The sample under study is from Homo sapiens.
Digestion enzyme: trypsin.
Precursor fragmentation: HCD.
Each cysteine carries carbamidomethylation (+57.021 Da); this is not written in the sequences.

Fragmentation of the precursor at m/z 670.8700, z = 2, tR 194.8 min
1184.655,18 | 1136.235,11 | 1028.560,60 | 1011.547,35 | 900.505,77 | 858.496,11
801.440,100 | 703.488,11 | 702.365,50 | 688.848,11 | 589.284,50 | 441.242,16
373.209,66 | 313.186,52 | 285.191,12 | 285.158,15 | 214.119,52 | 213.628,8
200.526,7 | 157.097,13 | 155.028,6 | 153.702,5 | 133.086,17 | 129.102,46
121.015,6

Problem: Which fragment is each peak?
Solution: 373.209 = y(3); 589.284 = y(5); 702.365 = y(6); 801.440 = y(7); 900.505 = y(8); 1028.560 = y(9); 1184.655 = y(11); 157.097 = b(1); 214.119 = b(2); 313.186 = b(3); 441.242 = b(4); 1011.547 = y(9)-NH3; 129.102 = a(1); 285.191 = a(3); 285.158 = internal GVQ

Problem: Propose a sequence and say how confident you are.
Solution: [Carbamyl]-LGVQVVITDPEK
Reliability: secure